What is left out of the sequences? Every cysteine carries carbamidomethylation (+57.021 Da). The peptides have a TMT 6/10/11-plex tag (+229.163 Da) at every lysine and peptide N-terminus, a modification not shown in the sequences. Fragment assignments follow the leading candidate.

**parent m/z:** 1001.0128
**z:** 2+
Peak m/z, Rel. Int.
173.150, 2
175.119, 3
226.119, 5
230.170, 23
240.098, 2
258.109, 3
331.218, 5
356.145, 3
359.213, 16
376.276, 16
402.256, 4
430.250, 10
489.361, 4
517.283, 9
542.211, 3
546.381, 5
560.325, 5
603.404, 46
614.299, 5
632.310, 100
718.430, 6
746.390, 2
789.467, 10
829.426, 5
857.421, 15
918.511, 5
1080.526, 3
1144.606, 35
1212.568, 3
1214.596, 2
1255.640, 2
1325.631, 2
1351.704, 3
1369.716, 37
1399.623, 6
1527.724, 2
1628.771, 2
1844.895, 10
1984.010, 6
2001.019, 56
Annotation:
  226.119 internal PQ
  230.170 cleaved tag
  331.218 a1
  356.145 internal PEE
  359.213 b1
  376.276 y1
  402.256 a2
  430.250 b2
  489.361 y2
  517.283 b3
  542.211 internal PEEAD
  546.381 y3
  603.404 y4
  614.299 b4-H2O
  632.310 b4
  718.430 y5
  789.467 y6
  829.426 a6
  857.421 b6
  918.511 y7
  1144.606 y9
  1212.568 b9
  1255.640 y10-NH3
  1351.704 y11-H2O
  1369.716 y11
  2001.019 p
Sequence: EASDPQPEEADGGLK, high
Formula: C79[13C]8H139N19[15N]2O32
Explained intensity: 90%
Bond coverage: 12 of 14
From protein: F-actin-capping protein subunit alpha-1 (CAPZA1, P52907)
Species: Homo sapiens

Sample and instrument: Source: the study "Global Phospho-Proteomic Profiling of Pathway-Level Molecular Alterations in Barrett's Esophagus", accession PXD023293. Sample source (organism): Homo sapiens. Enzymatic digestion was performed using trypsin. Recorded on Q Exactive HF-X. Multiply charged fragments may be listed at their singly charged m/z, since the data were charge-deconvoluted.